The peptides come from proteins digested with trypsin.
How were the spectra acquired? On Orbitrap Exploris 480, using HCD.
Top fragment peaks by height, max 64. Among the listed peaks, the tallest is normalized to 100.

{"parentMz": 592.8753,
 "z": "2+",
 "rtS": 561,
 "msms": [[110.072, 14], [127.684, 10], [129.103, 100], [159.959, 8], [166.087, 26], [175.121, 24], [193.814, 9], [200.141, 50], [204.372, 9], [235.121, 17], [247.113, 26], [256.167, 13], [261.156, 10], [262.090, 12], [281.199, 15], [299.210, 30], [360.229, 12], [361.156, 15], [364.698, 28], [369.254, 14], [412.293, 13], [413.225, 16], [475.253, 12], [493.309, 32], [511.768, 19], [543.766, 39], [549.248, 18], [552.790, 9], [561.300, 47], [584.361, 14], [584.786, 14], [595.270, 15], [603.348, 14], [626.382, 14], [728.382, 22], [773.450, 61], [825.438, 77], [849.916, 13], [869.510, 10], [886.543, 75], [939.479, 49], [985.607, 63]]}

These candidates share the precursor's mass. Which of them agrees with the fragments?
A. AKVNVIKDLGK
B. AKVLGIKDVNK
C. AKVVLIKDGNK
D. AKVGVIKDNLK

Candidate B: AKVLGIKDVNK. Compare the matched b and y ions: 5 for A, 11 for B, 7 for C and 5 for D.

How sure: 99%
Ions assigned: 261.156 = y2+ +NK; 360.229 = y3+ +V; 475.253 = y4+ +D; 603.348 = y5+ +K; 773.450 = y7+ +GI; 886.543 = y8+ +L; 985.607 = y9+ +V; 493.309 = y9++; 200.141 = b2+ +AK; 299.210 = b3+ +V; 412.293 = b4+ +L; 129.103 = y1-H2O+; 869.510 = y8-NH3+; 281.199 = b3-H2O+; 584.361 = precursor-NH3++
Likely interfering peptide: VM[+15.9949]NPHPFTAR, 2+, precursor 593.30. Ions: 175.121 = y1+; 247.113 = b2+; 361.156 = b3+; 595.270 = b5+; 728.382 = y6+; 825.438 = y7+; 939.479 = y8+